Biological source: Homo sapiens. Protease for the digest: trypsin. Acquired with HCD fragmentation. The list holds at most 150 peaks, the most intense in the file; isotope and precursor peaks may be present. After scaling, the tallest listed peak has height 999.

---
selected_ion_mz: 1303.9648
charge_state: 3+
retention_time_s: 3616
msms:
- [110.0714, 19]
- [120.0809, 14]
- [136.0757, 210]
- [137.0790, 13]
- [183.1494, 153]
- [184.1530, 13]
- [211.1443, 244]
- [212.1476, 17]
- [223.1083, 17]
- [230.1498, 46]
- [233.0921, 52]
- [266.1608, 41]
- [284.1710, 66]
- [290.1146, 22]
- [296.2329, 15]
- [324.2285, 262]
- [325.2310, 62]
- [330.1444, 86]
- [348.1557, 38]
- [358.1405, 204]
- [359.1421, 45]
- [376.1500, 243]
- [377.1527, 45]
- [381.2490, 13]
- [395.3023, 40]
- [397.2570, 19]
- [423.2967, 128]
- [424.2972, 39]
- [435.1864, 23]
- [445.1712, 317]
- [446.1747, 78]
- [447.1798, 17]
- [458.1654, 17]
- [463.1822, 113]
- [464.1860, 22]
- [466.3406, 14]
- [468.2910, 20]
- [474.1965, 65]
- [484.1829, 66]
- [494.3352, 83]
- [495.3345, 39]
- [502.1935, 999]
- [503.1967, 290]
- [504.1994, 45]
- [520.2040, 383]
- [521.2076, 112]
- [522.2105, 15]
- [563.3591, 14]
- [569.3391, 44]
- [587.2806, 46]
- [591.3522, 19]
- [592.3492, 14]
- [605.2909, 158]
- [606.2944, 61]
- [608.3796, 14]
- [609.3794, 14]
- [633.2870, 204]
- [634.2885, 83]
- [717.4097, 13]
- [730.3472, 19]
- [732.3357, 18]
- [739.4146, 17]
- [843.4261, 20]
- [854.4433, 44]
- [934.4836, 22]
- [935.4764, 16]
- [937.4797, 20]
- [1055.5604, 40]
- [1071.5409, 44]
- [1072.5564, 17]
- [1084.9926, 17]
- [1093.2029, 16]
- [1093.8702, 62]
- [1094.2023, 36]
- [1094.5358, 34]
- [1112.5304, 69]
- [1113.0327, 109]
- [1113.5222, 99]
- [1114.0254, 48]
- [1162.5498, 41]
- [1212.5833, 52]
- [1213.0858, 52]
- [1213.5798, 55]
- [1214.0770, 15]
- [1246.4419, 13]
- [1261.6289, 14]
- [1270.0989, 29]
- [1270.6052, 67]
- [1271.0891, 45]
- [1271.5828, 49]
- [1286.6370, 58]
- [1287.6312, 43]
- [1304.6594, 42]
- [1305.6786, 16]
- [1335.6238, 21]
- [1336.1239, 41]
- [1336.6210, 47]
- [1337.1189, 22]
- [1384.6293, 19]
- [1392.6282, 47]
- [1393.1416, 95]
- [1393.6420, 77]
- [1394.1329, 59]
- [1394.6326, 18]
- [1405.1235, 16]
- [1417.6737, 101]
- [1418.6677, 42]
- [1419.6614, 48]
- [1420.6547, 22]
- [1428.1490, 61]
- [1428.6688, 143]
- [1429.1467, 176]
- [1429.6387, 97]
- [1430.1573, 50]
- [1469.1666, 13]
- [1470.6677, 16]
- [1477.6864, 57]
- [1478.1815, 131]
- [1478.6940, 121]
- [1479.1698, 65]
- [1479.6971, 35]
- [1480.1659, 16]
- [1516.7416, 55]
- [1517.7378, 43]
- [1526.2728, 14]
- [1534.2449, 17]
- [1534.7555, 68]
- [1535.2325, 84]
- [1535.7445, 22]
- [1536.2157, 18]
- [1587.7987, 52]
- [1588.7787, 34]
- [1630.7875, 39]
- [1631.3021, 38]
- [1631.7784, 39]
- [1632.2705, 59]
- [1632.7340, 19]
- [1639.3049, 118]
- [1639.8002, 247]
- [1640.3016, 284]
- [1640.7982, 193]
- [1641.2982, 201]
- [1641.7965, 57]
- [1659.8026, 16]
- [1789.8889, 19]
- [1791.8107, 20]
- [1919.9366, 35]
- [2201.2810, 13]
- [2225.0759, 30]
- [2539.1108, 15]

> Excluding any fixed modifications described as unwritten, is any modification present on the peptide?
Yes. What should be reported: cyclisation to pyroglutamate on the N-terminus.

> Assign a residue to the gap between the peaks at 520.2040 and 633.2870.
They sit 113.0830 apart, and that matches leucine or isoleucine (L/I) (residue mass 113.0841).

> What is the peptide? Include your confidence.
[-17.0265]-QTYSGIPIIVANMDTVGTFEMAAVMSQHSMFTAIHK [firm, 99%]

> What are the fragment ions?
284.17 = y2+, 397.26 = y3+, 468.29 = y4+, 569.34 = y5+, 934.48 = y8+, 1071.54 = y9+, 1286.64 = y11+, 1417.67 = y12+, 1516.74 = y13+, 1789.89 = y16+, 1112.53 = y20++, 1212.58 = y22++, 1270.10 = y23++, 1335.62 = y24++, 1392.63 = y25++, 1428.15 = y26++, 1477.69 = y27++, 1534.24 = y28++, 1639.30 = y30++, 376.15 = b3+, 463.18 = b4+, 520.20 = b5+, 633.29 = b6+, 730.35 = b7+, 843.43 = b8+, 1055.56 = b10+, 1587.80 = b15+, 266.16 = y2-H2O+, 1419.66 = y26-NH3++, 1469.17 = y27-NH3++, 1630.79 = y30-NH3++, 358.14 = b3-H2O+, 445.17 = b4-H2O+, 502.19 = b5-H2O+, 348.16 = a3+, 435.19 = a4+, 605.29 = a6+, 183.15 = internal IP-CO, 211.14 = internal IP, 324.23 = internal IPI, 381.25 = internal GIPI, 423.30 = internal PIIV, 494.34 = internal PIIVA, 608.38 = internal PIIVAN, 110.07 = imm(H), 120.08 = imm(F), 136.08 = imm(Y), 137.08 = imm(Y) isotope, 184.15 = internal IP-CO isotope, 212.15 = internal IP isotope, 325.23 = internal IPI isotope, 359.14 = b3-H2O+ isotope, 377.15 = b3+ isotope, 424.30 = internal PIIV isotope, 446.17 = b4-H2O+ isotope, 447.18 = b4-H2O+ 2nd isotope, 464.19 = b4+ isotope, 495.33 = internal PIIVA isotope, 503.20 = b5-H2O+ isotope, 504.20 = b5-H2O+ 2nd isotope, 521.21 = b5+ isotope, 522.21 = b5+ 2nd isotope, 606.29 = a6+ isotope, 634.29 = b6+ isotope, 1113.03 = y20++ isotope, 1213.09 = y22++ isotope, 1213.58 = y22++ 2nd isotope, 1214.08 = y22++ 3rd isotope, 1270.61 = y23++ isotope, 1287.63 = y11+ isotope, 1336.12 = y24++ isotope, 1336.62 = y24++ 2nd isotope, 1337.12 = y24++ 3rd isotope, 1393.14 = y25++ isotope, 1393.64 = y25++ 2nd isotope, 1394.13 = y25++ 3rd isotope, 1418.67 = y12+ isotope, 1478.18 = y27++ isotope, 1478.69 = y27++ 2nd isotope, 1517.74 = y13+ isotope, 1631.30 = y30-NH3++ isotope, 1639.80 = y30++ isotope, 1640.30 = y30++ 2nd isotope, 1640.80 = y30++ 3rd isotope